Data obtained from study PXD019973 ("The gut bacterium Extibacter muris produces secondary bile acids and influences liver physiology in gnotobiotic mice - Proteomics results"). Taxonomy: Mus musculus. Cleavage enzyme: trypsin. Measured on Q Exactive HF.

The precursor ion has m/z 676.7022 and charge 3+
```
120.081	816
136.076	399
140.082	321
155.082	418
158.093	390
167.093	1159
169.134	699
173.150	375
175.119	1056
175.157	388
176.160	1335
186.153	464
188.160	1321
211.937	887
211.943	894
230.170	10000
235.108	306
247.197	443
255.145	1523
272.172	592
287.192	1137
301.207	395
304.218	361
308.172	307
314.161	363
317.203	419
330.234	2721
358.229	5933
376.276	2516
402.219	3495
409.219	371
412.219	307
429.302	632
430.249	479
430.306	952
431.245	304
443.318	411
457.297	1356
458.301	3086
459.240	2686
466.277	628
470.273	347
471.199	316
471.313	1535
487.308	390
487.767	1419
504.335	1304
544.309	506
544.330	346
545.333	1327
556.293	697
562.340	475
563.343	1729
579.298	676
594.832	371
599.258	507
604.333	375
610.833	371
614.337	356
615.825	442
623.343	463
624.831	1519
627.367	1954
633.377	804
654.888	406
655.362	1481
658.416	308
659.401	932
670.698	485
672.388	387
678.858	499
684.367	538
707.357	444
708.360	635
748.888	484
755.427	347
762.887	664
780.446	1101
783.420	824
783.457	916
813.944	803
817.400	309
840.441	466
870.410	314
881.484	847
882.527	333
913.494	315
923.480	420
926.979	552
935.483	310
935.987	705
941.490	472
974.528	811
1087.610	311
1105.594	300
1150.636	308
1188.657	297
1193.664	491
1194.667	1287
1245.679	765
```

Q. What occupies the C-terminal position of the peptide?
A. K (lysine).

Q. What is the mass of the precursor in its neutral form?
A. Subtract 1.00728 from the m/z and multiply the result by 3: 2027.085 Da.

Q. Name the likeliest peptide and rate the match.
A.
  (tmt)-GDGPVQGTIH(cam)FEQK(tmt) (fairly high)

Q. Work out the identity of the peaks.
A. 376.276 y(1), 504.335 y(2), 633.377 y(3), 780.446 y(4), 974.528 y(5), 487.767 y(5)++, 1087.610 y(6), 544.309 y(6)++, 1188.657 y(7), 594.832 y(7)++, 1245.679 y(8), 623.343 y(8)++, 813.944 y(12)++, 287.192 b(1), 402.219 b(2), 459.240 b(3), 556.293 b(4), 655.362 b(5), 783.420 b(6), 840.441 b(7), 941.490 b(8), 624.831 b(10)++, 762.887 b(12)++, 487.308 y(2)-NH3, 614.337 y(8)-H2O++, 678.858 y(9)-NH3++, 923.480 b(8)-H2O, 615.825 b(10)-H2O++, 431.245 a(3), 627.367 a(5), 755.427 a(6), 913.494 a(8), 670.698 parent-H2O+++, 409.219 internal TIH(cam), 471.199 internal H(cam)FE, 599.258 internal H(cam)FEQ, 120.081 F immonium, 230.170 cleaved tag

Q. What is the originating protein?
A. Superoxide dismutase [Cu-Zn] (Sod1, P08228), residues 11 to 24.

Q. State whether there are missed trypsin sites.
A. Zero.

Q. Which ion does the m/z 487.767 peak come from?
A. m/z 487.767 is identified as y(5)++, representing the last 5 residues (HFEQK), charge 2+.

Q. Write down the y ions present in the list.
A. y1, y2, y3, y4, y5, y6, y7, y8 and y12.